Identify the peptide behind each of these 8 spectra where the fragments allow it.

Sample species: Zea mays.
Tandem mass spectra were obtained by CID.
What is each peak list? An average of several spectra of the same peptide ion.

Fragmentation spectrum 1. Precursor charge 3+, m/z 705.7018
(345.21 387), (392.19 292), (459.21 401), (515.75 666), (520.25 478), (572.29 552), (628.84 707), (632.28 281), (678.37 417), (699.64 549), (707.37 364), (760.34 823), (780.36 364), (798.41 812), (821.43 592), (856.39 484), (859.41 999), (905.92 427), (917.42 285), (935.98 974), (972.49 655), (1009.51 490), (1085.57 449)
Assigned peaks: 345.21 y3, 632.28 y6, 760.34 y7, 859.41 y8, 972.49 y9, 1085.57 y10, 798.41 y14 2+, 935.98 y16 2+, 1009.51 y17 2+, 392.19 b3, 520.25 b4, 780.36 b6, 917.42 b7, 459.21 b7 2+, 515.75 b8 2+, 572.29 b9 2+, 628.84 b10 2+, 678.37 b11 2+
Leading candidate: PFFQPYHLIIVQDGDPTK, near certain, 99%

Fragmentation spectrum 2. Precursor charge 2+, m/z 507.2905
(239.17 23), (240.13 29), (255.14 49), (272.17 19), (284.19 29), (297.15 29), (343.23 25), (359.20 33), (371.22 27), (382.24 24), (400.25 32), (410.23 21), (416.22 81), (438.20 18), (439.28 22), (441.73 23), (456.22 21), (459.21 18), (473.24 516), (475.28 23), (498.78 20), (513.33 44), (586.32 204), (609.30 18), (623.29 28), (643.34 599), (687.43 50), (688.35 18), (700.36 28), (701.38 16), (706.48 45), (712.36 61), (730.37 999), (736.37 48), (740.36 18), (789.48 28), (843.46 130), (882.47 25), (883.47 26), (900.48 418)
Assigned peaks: 272.17 y2, 359.20 y3, 416.22 y4, 473.24 y5, 586.32 y6, 643.34 y7, 730.37 y8, 843.46 y9, 900.48 y10, 284.19 b3, 371.22 b4, 255.14 y2-NH3, 456.22 y5-NH3, 712.36 y8-H2O, 441.73 y10-H2O 2+, 410.23 b5-H2O, 343.23 a4
Leading candidate: LGLSGLGGSPR, near certain, 99%

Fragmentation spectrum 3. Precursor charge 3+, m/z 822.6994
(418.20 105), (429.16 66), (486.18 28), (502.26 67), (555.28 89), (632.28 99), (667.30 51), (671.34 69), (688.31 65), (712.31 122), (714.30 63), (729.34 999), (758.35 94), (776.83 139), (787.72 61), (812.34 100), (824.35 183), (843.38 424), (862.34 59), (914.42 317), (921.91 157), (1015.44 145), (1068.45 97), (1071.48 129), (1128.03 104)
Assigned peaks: 418.20 y3, 632.28 y5, 729.34 y6, 843.38 y7, 914.42 y8, 502.26 b5, 688.31 b7, 712.31 y6-NH3, 555.28 b6-H2O, 429.16 int(DNQA), 486.18 int(QDNQ)
Leading candidate: MLGLSADSEYQDNQANPDVQDR, very likely, 90%

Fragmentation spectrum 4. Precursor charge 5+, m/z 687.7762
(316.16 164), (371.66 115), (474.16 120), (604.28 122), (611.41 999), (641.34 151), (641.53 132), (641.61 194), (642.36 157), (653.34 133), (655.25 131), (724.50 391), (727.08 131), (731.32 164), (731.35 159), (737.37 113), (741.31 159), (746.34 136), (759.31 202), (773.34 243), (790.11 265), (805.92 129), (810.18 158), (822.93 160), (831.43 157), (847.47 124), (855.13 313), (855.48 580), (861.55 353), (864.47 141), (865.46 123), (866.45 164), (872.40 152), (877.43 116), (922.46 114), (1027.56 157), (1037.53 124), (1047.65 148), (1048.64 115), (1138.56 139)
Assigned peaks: 611.41 y5, 724.50 y6, 861.55 y7, 1047.65 y8, 855.13 y22 3+, 773.34 b6, 872.40 b7, 855.48 y14-NH3 2+, 1048.64 y8 isotope
Leading candidate: LSQFC(cam)HVPVSNIVNLHDVTNIWHIPLLLR, toss-up, 60%

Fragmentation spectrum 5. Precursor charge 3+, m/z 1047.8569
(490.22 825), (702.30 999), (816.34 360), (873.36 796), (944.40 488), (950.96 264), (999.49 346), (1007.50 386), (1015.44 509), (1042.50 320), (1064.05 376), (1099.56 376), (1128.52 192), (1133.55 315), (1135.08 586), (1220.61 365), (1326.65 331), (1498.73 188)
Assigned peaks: 490.22 y4, 702.30 y6, 816.34 y7, 873.36 y8, 944.40 y9, 1015.44 y10, 1128.52 y11, 1133.55 b9, 950.96 b16 2+, 1007.50 b17 2+, 1064.05 b18 2+, 1099.56 b19 2+, 1135.08 b20 2+, 1220.61 b22 2+, 1326.65 b24 2+
Leading candidate: LPLWHDELEPQNSLLDILAAGNPDPM(ox)VQ, very likely, 90%

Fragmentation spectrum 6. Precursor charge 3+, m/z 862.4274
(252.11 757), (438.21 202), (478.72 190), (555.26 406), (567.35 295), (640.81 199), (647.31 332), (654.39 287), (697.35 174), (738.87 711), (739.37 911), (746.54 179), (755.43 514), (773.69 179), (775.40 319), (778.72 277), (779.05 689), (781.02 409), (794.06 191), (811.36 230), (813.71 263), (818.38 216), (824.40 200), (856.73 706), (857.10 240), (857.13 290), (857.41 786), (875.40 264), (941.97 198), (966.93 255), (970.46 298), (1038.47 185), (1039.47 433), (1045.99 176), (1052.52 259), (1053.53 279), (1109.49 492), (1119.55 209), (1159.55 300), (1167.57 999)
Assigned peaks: 567.35 y5, 654.39 y6, 755.43 y7, 1052.52 y9, 738.87 y13 2+, 778.72 y22 3+, 824.40 y23 3+, 252.11 b2, 647.31 b6, 818.38 b8, 875.40 b9, 438.21 b9 2+, 1038.47 b10, 1109.49 b11, 555.26 b11 2+, 856.73 precursor-NH3 3+, 739.37 y13 2+ isotope, 779.05 y22 3+ isotope, 1053.53 y9 isotope
Leading candidate: NHPGQIGNGYAPVLDC(cam)HTSHIAVK, near certain, 99%

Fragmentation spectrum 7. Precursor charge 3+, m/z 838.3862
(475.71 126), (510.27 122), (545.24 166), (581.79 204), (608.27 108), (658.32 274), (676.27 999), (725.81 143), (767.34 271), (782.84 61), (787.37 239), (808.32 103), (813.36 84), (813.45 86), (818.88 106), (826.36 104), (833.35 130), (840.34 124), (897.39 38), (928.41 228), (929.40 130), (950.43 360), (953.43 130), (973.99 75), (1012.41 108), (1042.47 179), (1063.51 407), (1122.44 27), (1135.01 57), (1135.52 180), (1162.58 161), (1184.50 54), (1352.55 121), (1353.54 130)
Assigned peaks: 510.27 y4, 767.34 y6, 676.27 y11 2+, 725.81 y12 2+, 928.41 y15 2+, 1135.01 y18 2+, 545.24 b4, 658.32 b5, 787.37 b6, 950.43 b7, 1063.51 b8, 1162.58 b9, 1122.44 y9-NH3
Leading candidate: PFWNIEYIVPDQDEPC(cam)PEHK, very likely, 90%

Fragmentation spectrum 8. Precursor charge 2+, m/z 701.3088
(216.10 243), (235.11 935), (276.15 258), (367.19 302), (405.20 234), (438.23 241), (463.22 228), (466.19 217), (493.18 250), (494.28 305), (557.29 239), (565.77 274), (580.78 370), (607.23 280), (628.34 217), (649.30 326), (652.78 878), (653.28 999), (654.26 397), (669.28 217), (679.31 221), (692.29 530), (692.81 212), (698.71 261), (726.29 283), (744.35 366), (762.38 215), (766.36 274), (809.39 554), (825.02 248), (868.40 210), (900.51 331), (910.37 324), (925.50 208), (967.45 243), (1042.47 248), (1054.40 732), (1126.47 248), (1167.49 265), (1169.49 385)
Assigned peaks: 276.15 y2, 405.20 y3, 1054.40 y8, 1167.49 y9, 652.78 y10 2+, 235.11 b2, 463.22 b4, 910.37 b7, 1126.47 b9, 692.29 precursor-H2O 2+, 692.81 precursor-NH3 2+, 653.28 y10 2+ isotope
Leading candidate: PHLDTC(cam)WSEEK, near certain, 99%